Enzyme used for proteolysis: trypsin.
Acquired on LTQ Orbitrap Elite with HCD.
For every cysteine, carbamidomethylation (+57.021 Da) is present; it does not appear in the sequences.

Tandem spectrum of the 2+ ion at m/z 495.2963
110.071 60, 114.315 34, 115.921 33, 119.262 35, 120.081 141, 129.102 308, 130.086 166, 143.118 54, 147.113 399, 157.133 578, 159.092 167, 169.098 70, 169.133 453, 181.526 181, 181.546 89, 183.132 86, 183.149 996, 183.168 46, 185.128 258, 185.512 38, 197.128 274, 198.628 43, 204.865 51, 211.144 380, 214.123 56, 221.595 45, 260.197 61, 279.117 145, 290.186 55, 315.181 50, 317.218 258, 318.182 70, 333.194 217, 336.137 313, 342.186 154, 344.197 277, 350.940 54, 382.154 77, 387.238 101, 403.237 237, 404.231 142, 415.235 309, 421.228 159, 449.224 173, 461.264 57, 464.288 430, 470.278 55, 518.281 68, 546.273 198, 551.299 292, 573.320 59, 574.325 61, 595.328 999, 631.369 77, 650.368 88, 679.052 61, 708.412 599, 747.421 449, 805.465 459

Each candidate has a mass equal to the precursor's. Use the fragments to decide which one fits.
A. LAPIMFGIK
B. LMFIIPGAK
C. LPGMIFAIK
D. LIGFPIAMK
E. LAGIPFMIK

A

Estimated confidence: 0.99
Assignments: y5 at 595.328 | y6 at 708.412 | a2 at 157.133 | y7 at 805.465 | y4 at 464.288 | y1 at 147.113 | internal-MFG at 336.137 | y1-H2O at 129.102 | b2 at 185.128 | y3 at 317.218 | y7²⁺ at 403.237 | internal-PIMFG at 546.273 | internal-IMFG at 449.224 | y1-NH3 at 130.086 | internal-PIM at 342.186 | imm. F at 120.081 | internal-FGI at 318.182 | y2 at 260.197